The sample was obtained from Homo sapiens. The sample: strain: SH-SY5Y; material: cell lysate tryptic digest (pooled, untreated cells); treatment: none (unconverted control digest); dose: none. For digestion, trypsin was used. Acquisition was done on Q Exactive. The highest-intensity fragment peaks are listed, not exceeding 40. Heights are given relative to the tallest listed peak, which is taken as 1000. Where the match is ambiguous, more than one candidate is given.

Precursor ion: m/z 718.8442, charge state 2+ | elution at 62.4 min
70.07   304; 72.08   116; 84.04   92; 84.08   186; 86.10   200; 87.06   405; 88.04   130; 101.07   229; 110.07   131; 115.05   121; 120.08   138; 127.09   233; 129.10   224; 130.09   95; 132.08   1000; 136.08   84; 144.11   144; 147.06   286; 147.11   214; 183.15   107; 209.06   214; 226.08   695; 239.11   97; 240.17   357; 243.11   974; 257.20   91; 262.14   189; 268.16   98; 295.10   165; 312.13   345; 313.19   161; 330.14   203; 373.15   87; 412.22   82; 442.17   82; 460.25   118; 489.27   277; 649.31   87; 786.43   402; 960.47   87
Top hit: NQSFC[+71.0371]PTVNLDK (0.99)
Mass error: -1.9 ppm
Share of listed intensity explained: 61%
Cleavages seen: 7 of 11
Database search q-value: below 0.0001
Organism: Homo sapiens
Precursor neutral mass: 1435.674 Da
Order taken from the database: N1-Q2, P6-V8, N9-L10
Explained peaks:
ion	m/z
immonium P	70.07
immonium V	72.08
immonium Q-NH3	84.04
immonium K-NH3	84.08
immonium L/I	86.10
a1	87.06
immonium D	88.04
immonium Q	101.07
immonium F	120.08
y1-H2O	129.10
y1-NH3	130.09
y1	147.11
b2-NH3	226.08
b2	243.11
y2	262.14
b3-H2O	312.13
b3	330.14
int. C[+71.0371]PT	373.15
int. PTVN	412.22
y4	489.27
y7	786.43
y8	960.47